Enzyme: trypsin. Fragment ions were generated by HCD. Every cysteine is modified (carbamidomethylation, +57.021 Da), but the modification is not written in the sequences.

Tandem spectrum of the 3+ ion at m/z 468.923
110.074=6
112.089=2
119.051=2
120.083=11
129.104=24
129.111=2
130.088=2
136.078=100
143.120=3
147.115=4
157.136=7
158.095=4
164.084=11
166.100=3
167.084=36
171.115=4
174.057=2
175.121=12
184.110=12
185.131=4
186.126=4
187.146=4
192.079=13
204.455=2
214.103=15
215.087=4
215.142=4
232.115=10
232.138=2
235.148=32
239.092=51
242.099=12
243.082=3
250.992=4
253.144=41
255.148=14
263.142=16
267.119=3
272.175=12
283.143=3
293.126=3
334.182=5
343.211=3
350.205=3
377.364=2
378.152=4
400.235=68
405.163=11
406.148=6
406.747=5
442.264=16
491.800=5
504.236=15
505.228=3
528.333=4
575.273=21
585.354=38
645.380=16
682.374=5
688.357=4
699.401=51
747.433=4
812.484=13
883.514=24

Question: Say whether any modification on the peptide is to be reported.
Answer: No modification to report.

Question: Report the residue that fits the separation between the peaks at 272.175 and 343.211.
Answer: A difference of 71.036 is observed; it matches alanine (A), residue mass 71.037.

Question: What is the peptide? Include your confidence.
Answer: QMYVALNGKGAPR 99%

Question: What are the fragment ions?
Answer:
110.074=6 none
112.089=2 R-NH3 immonium
119.051=2 none
120.083=11 none
129.104=24 none
129.111=2 none
130.088=2 none
136.078=100 Y immonium
143.120=3 int VA-CO
147.115=4 none
157.136=7 int AL-CO
158.095=4 y_1-NH3
164.084=11 none
166.100=3 none
167.084=36 none
171.115=4 int VA
174.057=2 none
175.121=12 y_1
184.110=12 none
185.131=4 int AL
186.126=4 int GK
187.146=4 none
192.079=13 none
204.455=2 none
214.103=15 none
215.087=4 none
215.142=4 none
232.115=10 a_2
232.138=2 none
235.148=32 int YV-CO
239.092=51 none
242.099=12 b_2-H2O
243.082=3 b_2-NH3
250.992=4 none
253.144=41 none
255.148=14 y_2-NH3
263.142=16 int YV
267.119=3 none
272.175=12 y_2
283.143=3 none
293.126=3 none
334.182=5 int YVA
343.211=3 y_3
350.205=3 y_7^2
377.364=2 none
378.152=4 none
400.235=68 y_4
405.163=11 b_3-H2O
406.148=6 b_3-NH3
406.747=5 y_8^2
442.264=16 y_9^2
491.800=5 y_10^2
504.236=15 b_4-H2O
505.228=3 none
528.333=4 y_5
575.273=21 b_5-H2O
585.354=38 y_6
645.380=16 none
682.374=5 y_7-NH3
688.357=4 b_6-H2O
699.401=51 y_7
747.433=4 none
812.484=13 y_8
883.514=24 y_9

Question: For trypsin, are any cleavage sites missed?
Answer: 1, located after K9.

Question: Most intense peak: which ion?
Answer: What appears at m/z 136.078 is Y immonium, namely the immonium ion of tyrosine.

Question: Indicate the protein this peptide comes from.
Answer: Fibroblast growth factor 10 (FGF10, O15520), residues 175 to 187.

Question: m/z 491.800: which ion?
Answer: You are looking at y_10^2 at m/z 491.800, which corresponds to the last 10 residues (VALNGKGAPR), charge 2+.